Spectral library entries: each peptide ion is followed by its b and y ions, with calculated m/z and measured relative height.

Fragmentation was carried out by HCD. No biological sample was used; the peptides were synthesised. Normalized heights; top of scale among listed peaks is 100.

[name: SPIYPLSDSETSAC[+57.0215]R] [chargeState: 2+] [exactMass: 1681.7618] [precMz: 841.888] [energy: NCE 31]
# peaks
[1222.537,100.0] <y11>,[298.176,38.5] <b3>,[1012.400,18.6] <y9>,[810.341,18.3] <y7>,[1385.600,17.9] <y12>,[185.092,14.3] <b2>,
[611.772,13.5] <y11^2>,[461.239,11.5] <b4>,[1125.484,10.1] <y10>,[693.304,9.6] <y12^2>,[925.368,6.9] <y8>,[594.266,5.6] <y5>,
[1498.684,4.1] <y13>,[175.119,2.1] <y1>,[723.309,2.0] <y6>,[493.219,2.0] <y4>,[558.292,1.2] <b5>,[335.150,1.1] <y2>,
[406.187,1.0] <y3>,[671.376,0.8] <b6>,[798.372,0.4] <y14^2>

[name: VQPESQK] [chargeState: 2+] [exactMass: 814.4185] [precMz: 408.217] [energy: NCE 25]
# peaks
[588.299,100.0] <y5>,[228.134,32.6] <b2>,[294.653,7.2] <y5^2>,[362.203,6.8] <y3>,[147.113,5.5] <y1>,[491.246,1.7] <y4>,
[275.171,0.7] <y2>,[716.357,0.6] <y6>,[358.682,0.5] <y6^2>

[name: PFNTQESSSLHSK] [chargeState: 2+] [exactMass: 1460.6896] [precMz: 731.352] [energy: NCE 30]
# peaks
[609.291,100.0] <y11^2>,[1217.576,73.7] <y11>,[745.384,47.1] <y7>,[1103.533,46.8] <y10>,[874.427,46.4] <y8>,[359.171,43.5] <b3>,
[371.204,39.0] <y3>,[245.128,38.8] <b2>,[1002.485,35.2] <y9>,[1228.559,33.1] <b11>,[147.113,26.2] <y1>,[234.145,22.5] <y2>,
[614.783,9.6] <b11^2>,[682.826,9.3] <y12^2>,[460.219,9.1] <b4>,[1364.644,8.4] <y12>,[588.278,7.5] <b5>,[571.320,6.5] <y5>

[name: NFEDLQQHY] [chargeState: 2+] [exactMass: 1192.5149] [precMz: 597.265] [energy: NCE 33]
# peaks
[319.140,100.0] <y2>,[932.411,83.3] <y7>,[803.368,62.6] <y6>,[688.341,33.8] <y5>,[262.119,32.6] <b2>,[447.199,18.0] <y3>,
[391.161,16.7] <b3>,[575.257,16.1] <y4>,[182.081,8.3] <y1>,[506.188,6.4] <b4>,[1079.479,4.8] <y8>

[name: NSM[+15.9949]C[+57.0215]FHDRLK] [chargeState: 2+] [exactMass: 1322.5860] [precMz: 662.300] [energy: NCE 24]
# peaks
[561.763,100.0] <y8^2>,[416.298,72.0] <y3>,[908.303,71.0] <b7>,[147.113,54.7] <y1>,[532.705,54.6] <b8^2>,[531.325,52.7] <y4>,
[668.384,47.7] <y5>,[589.247,47.3] <b9^2>,[793.276,40.4] <b6>,[260.197,34.3] <y2>,[605.279,32.5] <y9^2>,[975.483,31.5] <y7>

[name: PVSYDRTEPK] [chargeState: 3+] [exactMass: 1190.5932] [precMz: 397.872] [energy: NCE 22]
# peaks
[498.243,100.0] <y8^2>,[547.777,49.8] <y9^2>,[474.725,47.7] <b8^2>,[244.166,45.0] <y2>,[197.128,16.7] <b2>,[315.682,4.2] <y5^2>,
[147.113,3.5] <y1>,[523.251,3.0] <b9^2>,[454.727,2.8] <y7^2>,[284.160,1.8] <b3>,[410.203,1.4] <b7^2>,[562.251,1.2] <b5>,
[948.442,1.1] <b8>,[359.680,1.1] <b6^2>,[187.108,0.7] <y3^2>,[745.384,0.7] <y6>,[630.357,0.6] <y5>,[373.196,0.6] <y6^2>,
[373.208,0.6] <y3>,[908.447,0.6] <y7>,[474.256,0.6] <y4>,[995.479,0.5] <y8>,[447.224,0.2] <b4>,[819.400,0.2] <b7>

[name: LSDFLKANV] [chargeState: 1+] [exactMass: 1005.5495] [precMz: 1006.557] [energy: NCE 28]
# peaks
[775.435,100.0] <b7>,[463.219,76.5] <b4>,[431.261,63.6] <y4>,[576.303,49.3] <b5>,[889.478,31.2] <b8>,[316.150,29.1] <b3>

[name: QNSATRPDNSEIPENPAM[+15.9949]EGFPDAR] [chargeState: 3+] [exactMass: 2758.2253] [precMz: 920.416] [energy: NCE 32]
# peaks
[246.156,100.0] <y2>,[1200.524,75.0] <b11>,[1313.608,48.6] <b12>,[1106.494,46.7] <y10>,[458.236,38.0] <y4>,[662.326,34.9] <y6>,
[1446.632,29.6] <y13>,[553.750,26.7] <y10^2>,[723.820,21.3] <y13^2>,[791.368,21.1] <y7>,[938.404,18.6] <y8>,[870.406,18.1] <b8>,
[600.766,13.8] <b11^2>,[1220.536,10.5] <y11>,[175.119,10.1] <y1>,[1009.441,9.4] <y9>,[605.304,8.1] <y5>,[243.109,6.8] <b2>,
[657.308,6.5] <b12^2>,[658.327,6.1] <b6>,[1653.746,6.1] <b15>,[1071.481,5.8] <b10>,[610.772,4.5] <y11^2>,[1349.579,4.1] <y12>,
[1539.703,3.6] <b14>,[780.362,3.6] <y14^2>,[1129.511,3.6] <y20^2>,[469.705,2.8] <y8^2>,[330.141,2.7] <b3>,[1410.661,2.2] <b13>,
[492.728,2.1] <b9^2>,[361.183,1.9] <y3>,[770.355,1.9] <b14^2>

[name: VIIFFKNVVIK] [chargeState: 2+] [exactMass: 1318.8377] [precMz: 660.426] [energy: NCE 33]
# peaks
[147.113,100.0] <y1>,[994.608,93.8] <y8>,[213.160,93.1] <b2>,[554.350,60.3] <y9^2>,[497.808,53.1] <y8^2>,[847.540,50.6] <y7>,
[260.197,49.8] <y2>,[1107.693,49.2] <y9>,[961.587,43.1] <b8>

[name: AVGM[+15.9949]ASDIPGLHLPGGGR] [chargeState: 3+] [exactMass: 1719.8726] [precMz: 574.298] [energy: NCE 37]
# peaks
[443.236,100.0] <y5>,[960.537,71.5] <y10>,[480.772,64.9] <y10^2>,[556.320,27.0] <y6>,[693.379,21.1] <y7>,[228.134,19.8] <b3>,
[171.113,16.1] <b2>,[537.314,11.5] <y11^2>,[863.485,10.9] <y9>,[175.119,6.9] <y1>,[347.193,6.5] <y7^2>,[638.344,5.4] <y13^2>,
[673.862,4.6] <y14^2>,[432.246,3.7] <y9^2>,[375.170,3.3] <b4>,[1073.621,3.1] <y11>,[1275.680,2.7] <y13>,[806.463,2.7] <y8>,
[346.183,2.7] <y4>,[1188.648,2.5] <y12>,[594.828,1.9] <y12^2>,[403.735,1.8] <y8^2>,[1346.718,1.5] <y14>,[222.122,1.5] <y5^2>,
[289.162,1.1] <y3>

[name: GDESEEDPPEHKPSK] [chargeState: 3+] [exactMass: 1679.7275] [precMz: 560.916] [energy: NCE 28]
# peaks
[460.253,100.0] <y8^2>,[690.326,48.6] <y12^2>,[646.810,21.1] <y11^2>,[754.847,20.0] <y13^2>,[173.056,19.7] <b2>,[582.288,14.1] <y10^2>,
[919.500,10.6] <y8>,[302.098,8.1] <b3>,[517.767,7.9] <y9^2>,[331.198,4.7] <y3>,[762.242,3.5] <b7>,[389.130,3.4] <b4>,
[411.727,3.3] <y7^2>,[822.447,2.6] <y7>,[518.173,2.1] <b5>,[596.352,1.6] <y5>,[459.293,1.1] <y4>,[298.679,0.9] <y5^2>,
[1034.526,0.5] <y9>,[725.394,0.4] <y6>,[147.113,0.4] <y1>,[1163.569,0.4] <y10>,[234.145,0.4] <y2>